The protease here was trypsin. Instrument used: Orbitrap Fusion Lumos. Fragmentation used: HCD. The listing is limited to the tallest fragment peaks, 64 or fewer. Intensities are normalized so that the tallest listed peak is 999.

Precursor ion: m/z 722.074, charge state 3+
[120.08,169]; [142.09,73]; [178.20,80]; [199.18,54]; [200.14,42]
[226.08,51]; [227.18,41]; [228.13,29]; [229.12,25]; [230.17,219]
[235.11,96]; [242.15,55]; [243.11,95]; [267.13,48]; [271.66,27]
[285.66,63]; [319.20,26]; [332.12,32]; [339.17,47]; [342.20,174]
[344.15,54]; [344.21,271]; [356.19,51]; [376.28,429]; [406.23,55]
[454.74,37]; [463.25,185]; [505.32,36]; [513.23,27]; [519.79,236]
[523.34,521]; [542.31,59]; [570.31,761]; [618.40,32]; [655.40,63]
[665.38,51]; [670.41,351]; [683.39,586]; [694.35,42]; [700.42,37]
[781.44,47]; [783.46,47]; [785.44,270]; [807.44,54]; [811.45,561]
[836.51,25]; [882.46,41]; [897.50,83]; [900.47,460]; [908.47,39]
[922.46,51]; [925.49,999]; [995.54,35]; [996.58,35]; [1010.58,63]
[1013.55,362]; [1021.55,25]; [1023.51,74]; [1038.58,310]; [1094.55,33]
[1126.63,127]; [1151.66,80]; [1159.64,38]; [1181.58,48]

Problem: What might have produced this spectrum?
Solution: (+229.16)-NPELQNLLLDDFFK(+229.16)
Estimated probability: 99%
Could also be: none found

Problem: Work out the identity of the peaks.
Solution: 120.08 (Imm-F) | 199.18 (internal LL-CO) | 200.14 (internal NL-CO) | 227.18 (internal LL) | 228.13 (internal NL) | 229.12 (internal LD) | 230.17 (cleaved tag) | 242.15 (internal LQ) | 243.11 (internal QN) | 342.20 (internal LLD) | 344.15 (internal LDD) | 344.21 (b1+) | 356.19 (internal LQN) | 376.28 (y1+) | 523.34 (y2+) | 542.31 (a3+) | 570.31 (b3+) | 655.40 (a4+) | 665.38 (b4-H2O+) | 670.41 (y3+) | 683.39 (b4+) | 783.46 (a5+) | 785.44 (y4+) | 811.45 (b5+) | 882.46 (y5-H2O+) | 897.50 (a6+) | 900.47 (y5+) | 908.47 (b6-NH3+) | 925.49 (b6+) | 995.54 (y6-H2O+) | 1010.58 (a7+) | 1013.55 (y6+) | 1021.55 (b7-NH3+) | 1038.58 (b7+) | 1126.63 (y7+) | 1151.66 (b8+)